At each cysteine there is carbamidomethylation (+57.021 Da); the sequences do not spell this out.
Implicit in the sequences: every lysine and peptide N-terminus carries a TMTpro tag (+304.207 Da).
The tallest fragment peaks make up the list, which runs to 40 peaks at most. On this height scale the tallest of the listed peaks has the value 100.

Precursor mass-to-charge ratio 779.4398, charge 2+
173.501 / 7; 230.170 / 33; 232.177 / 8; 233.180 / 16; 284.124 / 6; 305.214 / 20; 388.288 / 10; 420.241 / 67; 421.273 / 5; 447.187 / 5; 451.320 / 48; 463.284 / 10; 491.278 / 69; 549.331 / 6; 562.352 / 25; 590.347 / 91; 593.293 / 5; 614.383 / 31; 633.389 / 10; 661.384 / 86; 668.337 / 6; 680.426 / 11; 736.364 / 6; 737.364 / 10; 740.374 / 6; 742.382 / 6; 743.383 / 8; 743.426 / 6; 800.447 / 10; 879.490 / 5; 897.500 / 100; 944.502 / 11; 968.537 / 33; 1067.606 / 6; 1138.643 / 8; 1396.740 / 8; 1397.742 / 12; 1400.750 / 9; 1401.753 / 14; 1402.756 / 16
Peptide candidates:
1. DAVAPGEYK (prob. 0.99)
Modifications: only the fixed ones; Molecular formula: C58[13C]14H114N12[15N]4O21; Calculated mass: 1556.8696 Da; Intensity explained: 76%; Cleavages seen: 8 of 8; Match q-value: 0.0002; Protein: Membrane-associated phosphatidylinositol transfer protein 1 (Pitpnm1, Q5U2N3); Position in protein: 146-154; Protein's organism: Rattus norvegicus; Order taken from the database: none
Annotation:
  284.124 PGE internal
  305.214 intact tag
  420.241 b(1)
  447.187 PGEY internal
  451.320 y(1)
  463.284 a(2)
  491.278 b(2)
  562.352 a(3)
  590.347 b(3)
  614.383 y(2)
  633.389 a(4)
  661.384 b(4)
  743.426 y(3)
  800.447 y(4)
  879.490 y(5)-H2O
  897.500 y(5)
  944.502 b(7)
  968.537 y(6)
  1067.606 y(7)
  1138.643 y(8)

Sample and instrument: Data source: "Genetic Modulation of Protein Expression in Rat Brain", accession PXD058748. The origin of the sample is Rattus norvegicus. Proteolysis was carried out with trypsin. Mass spectrometer Orbitrap Fusion, fragmentation HCD.